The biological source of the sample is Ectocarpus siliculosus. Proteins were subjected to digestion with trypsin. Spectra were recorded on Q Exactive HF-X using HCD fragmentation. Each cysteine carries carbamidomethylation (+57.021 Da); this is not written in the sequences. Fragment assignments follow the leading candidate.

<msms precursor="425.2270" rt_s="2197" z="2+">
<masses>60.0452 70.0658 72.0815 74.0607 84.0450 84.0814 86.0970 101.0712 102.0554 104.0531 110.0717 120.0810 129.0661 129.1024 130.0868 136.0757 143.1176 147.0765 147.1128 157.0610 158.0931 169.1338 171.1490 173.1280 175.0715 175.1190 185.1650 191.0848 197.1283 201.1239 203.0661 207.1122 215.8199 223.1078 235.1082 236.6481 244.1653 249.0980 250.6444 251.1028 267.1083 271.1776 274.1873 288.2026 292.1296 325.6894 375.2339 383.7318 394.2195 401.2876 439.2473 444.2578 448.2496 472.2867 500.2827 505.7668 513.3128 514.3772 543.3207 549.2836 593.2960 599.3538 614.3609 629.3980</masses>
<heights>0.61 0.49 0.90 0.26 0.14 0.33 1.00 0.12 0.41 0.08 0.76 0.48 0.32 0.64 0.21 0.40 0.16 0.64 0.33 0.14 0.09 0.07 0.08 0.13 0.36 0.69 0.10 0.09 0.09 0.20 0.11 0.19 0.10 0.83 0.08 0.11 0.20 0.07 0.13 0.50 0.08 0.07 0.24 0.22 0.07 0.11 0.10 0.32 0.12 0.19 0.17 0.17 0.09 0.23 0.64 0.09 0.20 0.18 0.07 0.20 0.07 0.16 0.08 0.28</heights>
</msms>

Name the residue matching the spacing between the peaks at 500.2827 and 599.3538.
It works out to 99.0711, which fits valine (V) (residue mass 99.0684).

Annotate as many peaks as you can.
175.12 (y1 +R), 274.19 (y2 +V), 500.28 (y4 +PE), 250.64 (y4++), 599.35 (y5 +V), 251.10 (b2 +SY), 158.09 (y1-NH3), 60.05 (a1), 223.11 (a2), 70.07 (immonium P), 72.08 (immonium V), 84.05 (immonium E-H2O), 102.06 (immonium E), 136.08 (immonium Y)

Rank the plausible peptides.
SYVPEVR (0.90)